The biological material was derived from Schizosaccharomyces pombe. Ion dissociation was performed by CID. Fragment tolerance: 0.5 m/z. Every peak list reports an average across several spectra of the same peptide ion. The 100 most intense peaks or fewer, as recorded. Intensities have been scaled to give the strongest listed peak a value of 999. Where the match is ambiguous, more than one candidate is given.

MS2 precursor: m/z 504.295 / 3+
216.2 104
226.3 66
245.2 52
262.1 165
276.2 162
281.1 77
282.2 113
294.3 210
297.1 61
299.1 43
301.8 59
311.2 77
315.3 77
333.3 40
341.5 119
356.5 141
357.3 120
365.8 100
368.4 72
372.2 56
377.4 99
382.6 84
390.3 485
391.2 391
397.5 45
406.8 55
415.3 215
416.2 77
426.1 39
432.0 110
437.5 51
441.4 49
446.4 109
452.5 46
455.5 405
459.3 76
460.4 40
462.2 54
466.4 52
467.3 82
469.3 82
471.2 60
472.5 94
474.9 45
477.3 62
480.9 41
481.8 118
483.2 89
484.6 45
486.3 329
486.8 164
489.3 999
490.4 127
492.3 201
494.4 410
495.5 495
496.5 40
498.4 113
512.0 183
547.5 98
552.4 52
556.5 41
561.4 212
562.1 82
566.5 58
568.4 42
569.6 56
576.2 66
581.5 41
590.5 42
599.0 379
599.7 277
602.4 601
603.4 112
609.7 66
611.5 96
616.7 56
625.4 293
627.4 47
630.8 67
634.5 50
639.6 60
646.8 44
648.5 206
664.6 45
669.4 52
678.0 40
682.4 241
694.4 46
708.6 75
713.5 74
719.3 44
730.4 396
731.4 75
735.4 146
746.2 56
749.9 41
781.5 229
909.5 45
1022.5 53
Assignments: y2 = 262.1; y3 = 390.3; y4 = 489.3; y5 = 602.4; y6 = 730.4; y6 2+ = 365.8; y7 2+ = 415.3; y9 2+ = 486.3; y11 2+ = 599.0; y12 2+ = 648.5; b2 = 216.2; b3 = 315.3; b6 = 611.5; b7 = 682.4; b8 = 781.5; b9 = 909.5; b9 2+ = 455.5; b10 2+ = 512.0; b11 2+ = 561.4; b12 2+ = 625.4; y3-H2O = 372.2; b9-H2O 2+ = 446.4; precursor-H2O 3+ = 498.4; y4 isotope = 490.4; y5 isotope = 603.4; y6 isotope = 731.4
Top hit: SKVPQAAVQLVQSR
How sure: 99%
Also possible: nothing close
Chemical formula: C65H115N21O20 | Theoretical neutral mass: 1509.8627 Da | Matched intensity: 49% | Bond coverage: 10 of 13 | Source protein: Probable gamma-glutamyl phosphate reductase (pro1, Q9UT44) | Organism: Schizosaccharomyces pombe